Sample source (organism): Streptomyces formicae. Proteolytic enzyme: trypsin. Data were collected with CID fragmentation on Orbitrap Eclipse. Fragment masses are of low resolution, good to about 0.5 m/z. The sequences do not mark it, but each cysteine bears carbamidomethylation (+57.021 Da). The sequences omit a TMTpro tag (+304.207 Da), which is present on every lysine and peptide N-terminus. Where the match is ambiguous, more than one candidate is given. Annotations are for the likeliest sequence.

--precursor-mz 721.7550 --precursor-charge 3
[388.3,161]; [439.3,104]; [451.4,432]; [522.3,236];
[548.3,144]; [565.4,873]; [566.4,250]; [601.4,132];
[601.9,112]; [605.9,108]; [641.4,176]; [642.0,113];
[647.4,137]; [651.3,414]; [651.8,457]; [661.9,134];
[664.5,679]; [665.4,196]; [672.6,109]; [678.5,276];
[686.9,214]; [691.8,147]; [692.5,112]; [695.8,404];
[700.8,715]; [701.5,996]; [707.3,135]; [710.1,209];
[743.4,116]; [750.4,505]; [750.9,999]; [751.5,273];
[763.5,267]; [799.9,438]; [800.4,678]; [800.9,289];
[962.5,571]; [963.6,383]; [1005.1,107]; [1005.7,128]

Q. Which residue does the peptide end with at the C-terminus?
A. Lysine (K)

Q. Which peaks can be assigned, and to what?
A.
- 451.4: y1
- 565.4: y2
- 664.5: y3
- 763.5: y4
- 601.4: y8^2+
- 647.4: b4
- 962.5: b7
- 651.8: b10^2+
- 700.8: b11^2+
- 750.9: b12^2+
- 800.4: b13^2+
- 548.3: a3 or y2-NH3
- 566.4: y2 isotope
- 665.4: y3 isotope
- 963.6: b7 isotope

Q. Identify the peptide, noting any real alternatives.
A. DVGATDVPEIVVVNK - 99%

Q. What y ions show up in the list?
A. y1, y2, y3, y4 and y8.